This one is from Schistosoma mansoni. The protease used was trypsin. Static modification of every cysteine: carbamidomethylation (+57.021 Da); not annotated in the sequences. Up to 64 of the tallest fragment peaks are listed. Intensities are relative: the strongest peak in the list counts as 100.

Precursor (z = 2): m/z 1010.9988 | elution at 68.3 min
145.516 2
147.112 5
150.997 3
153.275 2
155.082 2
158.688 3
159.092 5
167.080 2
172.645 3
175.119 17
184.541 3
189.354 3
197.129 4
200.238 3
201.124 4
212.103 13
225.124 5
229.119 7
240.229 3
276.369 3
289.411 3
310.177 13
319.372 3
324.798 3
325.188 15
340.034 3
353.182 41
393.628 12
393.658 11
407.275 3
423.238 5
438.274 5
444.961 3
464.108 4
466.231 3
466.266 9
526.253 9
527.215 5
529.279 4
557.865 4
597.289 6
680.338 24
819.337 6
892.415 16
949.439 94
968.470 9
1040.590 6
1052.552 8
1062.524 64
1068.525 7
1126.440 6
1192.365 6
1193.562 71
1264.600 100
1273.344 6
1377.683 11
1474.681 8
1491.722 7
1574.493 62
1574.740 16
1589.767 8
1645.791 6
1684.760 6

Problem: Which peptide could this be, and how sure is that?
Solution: VEFGPNLAMLGPDEQFTR
Estimated confidence: 99%

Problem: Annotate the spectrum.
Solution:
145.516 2 unassigned
147.112 5 unassigned
150.997 3 unassigned
153.275 2 unassigned
155.082 2 internal GP
158.688 3 unassigned
159.092 5 unassigned
167.080 2 unassigned
172.645 3 unassigned
175.119 17 y1
184.541 3 unassigned
189.354 3 unassigned
197.129 4 unassigned
200.238 3 unassigned
201.124 4 a2
212.103 13 internal PN
225.124 5 unassigned
229.119 7 b2
240.229 3 unassigned
276.369 3 unassigned
289.411 3 unassigned
310.177 13 unassigned
319.372 3 unassigned
324.798 3 unassigned
325.188 15 internal PNL
340.034 3 unassigned
353.182 41 unassigned
393.628 12 unassigned
393.658 11 unassigned
407.275 3 unassigned
423.238 5 y3
438.274 5 unassigned
444.961 3 unassigned
464.108 4 unassigned
466.231 3 unassigned
466.266 9 unassigned
526.253 9 unassigned
527.215 5 unassigned
529.279 4 unassigned
557.865 4 unassigned
597.289 6 y10++
680.338 24 y5
819.337 6 unassigned
892.415 16 y7
949.439 94 y8
968.470 9 unassigned
1040.590 6 unassigned
1052.552 8 unassigned
1062.524 64 y9
1068.525 7 unassigned
1126.440 6 unassigned
1192.365 6 unassigned
1193.562 71 y10
1264.600 100 y11
1273.344 6 unassigned
1377.683 11 y12
1474.681 8 unassigned
1491.722 7 y13
1574.493 62 unassigned
1574.740 16 unassigned
1589.767 8 unassigned
1645.791 6 y15
1684.760 6 unassigned

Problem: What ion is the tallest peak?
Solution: m/z 1264.600 represents y11, namely the last 11 residues (AMLGPDEQFTR), charge 1+.

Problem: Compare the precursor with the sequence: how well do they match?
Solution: By calculation the m/z is 1010.9935, which means an error of +5.3 ppm.

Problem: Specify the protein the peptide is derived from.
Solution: Major vault protein (A0A5K4F4G0), residues 489 to 506; number of other genes with the same peptide: 1.

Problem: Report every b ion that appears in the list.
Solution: b2.